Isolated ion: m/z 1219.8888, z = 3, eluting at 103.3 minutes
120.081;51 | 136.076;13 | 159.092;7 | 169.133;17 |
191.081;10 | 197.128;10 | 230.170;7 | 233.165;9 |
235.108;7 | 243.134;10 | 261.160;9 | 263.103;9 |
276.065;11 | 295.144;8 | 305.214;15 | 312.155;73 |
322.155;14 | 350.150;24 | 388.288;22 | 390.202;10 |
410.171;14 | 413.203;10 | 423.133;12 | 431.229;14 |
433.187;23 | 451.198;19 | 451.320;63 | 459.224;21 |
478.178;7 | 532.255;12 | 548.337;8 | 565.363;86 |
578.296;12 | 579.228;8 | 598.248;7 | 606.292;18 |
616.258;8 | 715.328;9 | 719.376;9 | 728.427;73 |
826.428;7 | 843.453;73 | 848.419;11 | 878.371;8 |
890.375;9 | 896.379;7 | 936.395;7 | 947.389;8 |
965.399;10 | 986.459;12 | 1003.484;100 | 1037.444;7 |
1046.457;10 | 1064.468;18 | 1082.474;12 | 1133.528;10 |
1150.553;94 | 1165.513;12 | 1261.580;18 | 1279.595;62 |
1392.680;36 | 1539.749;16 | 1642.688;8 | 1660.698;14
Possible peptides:
* YWTVGSDSSVTSSSDTPVDFFLEFC(cam)DYNK(tmtpro), probability 99%
Calculated monoisotopic mass: 3656.6466 Da | Bond coverage: 14 of 28 | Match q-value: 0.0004
Annotated peaks:
120.08  Imm-F
136.08  Imm-Y
159.09  Imm-W
169.13  internal PV-CO
197.13  internal PV
233.17  internal FL-CO
235.11  internal DF-CO
243.13  internal LE
261.16  internal FL
263.10  internal DF
276.07  internal C(cam)D
295.14  internal FF
305.21  tag ion
312.16  internal PVD
322.16  a2
350.15  b2
390.20  internal FLE
410.17  internal DFF
413.20  internal DTPV
423.13  internal FC(cam)D
433.19  b3-H2O
451.20  b3
451.32  y1
459.22  internal PVDF
532.26  b4-H2O
548.34  y2-NH3
565.36  y2
606.29  internal PVDFF
719.38  internal PVDFFL
728.43  y3
826.43  y4-NH3
843.45  y4
878.37  b8-H2O
896.38  b8
965.40  b9-H2O
986.46  y5-NH3
1003.48  y5
1064.47  b10-H2O
1082.47  b10
1133.53  y6-NH3
1150.55  y6
1165.51  b11-H2O
1261.58  y7-H2O
1279.60  y7
1392.68  y8
1539.75  y9
1642.69  b16-H2O
1660.70  b16

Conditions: The sample derives from Rattus norvegicus. Experimental condition: material: hippocampus; time: young adult (8 weeks old at start); tmt mix: ethanol gavage and water gavage rats; fraction: 20. Digestion: trypsin. The instrument used was Q Exactive HF.